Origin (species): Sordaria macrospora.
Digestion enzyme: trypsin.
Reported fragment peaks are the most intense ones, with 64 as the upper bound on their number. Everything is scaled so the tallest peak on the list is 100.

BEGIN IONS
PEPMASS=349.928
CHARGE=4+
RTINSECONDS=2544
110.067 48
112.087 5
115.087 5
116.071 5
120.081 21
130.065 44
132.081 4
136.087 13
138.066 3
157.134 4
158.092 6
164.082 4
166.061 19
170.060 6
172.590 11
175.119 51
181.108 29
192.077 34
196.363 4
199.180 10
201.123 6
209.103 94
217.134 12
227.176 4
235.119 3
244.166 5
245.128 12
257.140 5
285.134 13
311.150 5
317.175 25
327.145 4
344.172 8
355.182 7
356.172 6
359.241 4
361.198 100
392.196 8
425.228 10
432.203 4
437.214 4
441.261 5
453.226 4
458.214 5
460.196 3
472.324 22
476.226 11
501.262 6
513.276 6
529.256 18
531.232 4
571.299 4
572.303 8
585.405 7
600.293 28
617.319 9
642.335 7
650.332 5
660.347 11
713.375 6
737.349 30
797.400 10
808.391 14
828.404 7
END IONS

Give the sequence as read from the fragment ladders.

Taking the precursor at m/z 349.928 with its charge of 4+, we get a neutral mass of 1395.683 Da.

y series | from C-terminus | start H2O + H+ (19.018):
y1 175.119: +156.101 = R
y2 361.198: +186.079 = W
y3 476.226: +115.028 = D
y5 660.347: +184.121 = maybe A + L/I; order not shown
y6 797.400: +137.053 = H
Subtracting the last y ion from MH+: 599.29 = an unresolved gap

b series read N-terminus first; origin at a proton (1.007):
b2 209.103: +208.096 = maybe A + H; order not shown
b4 453.226: +244.123 = maybe F + P, or L/I + M; order not shown
b5 600.293: +147.067 = F
b6 737.349: +137.056 = H
b7 808.391: +71.042 = A

b 808.391 plus y 476.226 differs from the neutral mass plus two protons by 113.08 = L/I

From these steps alone: <208.096><244.123>FHALDWR. Read L as L or I.

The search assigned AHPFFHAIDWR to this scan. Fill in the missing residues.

The gap of 208.096 is AH, calculated 208.096.
The gap of 244.123 is PF, calculated 244.121.
Peptide mass: 1395.684 Da (calculated).

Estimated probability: 99%
Matched peaks: y1 = 175.119 | y2 = 361.198 | y3 = 476.226 | y5 = 660.347 | y6 = 797.400 | b2 = 209.103 | b4 = 453.226 | b5 = 600.293 | b6 = 737.349 | b7 = 808.391 | y1-NH3 = 158.092 | y2-NH3 = 344.172 | y2-NH3²⁺ = 172.590 | y3-H2O = 458.214 | y4-H2O = 571.299 | y5-H2O = 642.335 | a2 = 181.108 | a4 = 425.228 | int PF-CO = 217.134 | int HP = 235.119 | int PF = 245.128 | int FH-CO = 257.140 | int FH = 285.134 | int FHA = 356.172 | int PFF = 392.196 | int FFH = 432.203 | int HAID = 437.214 | int HPFF = 529.256 | int PFFHAI = 713.375 | Imm-R-NH3 = 112.087 | Imm-F = 120.081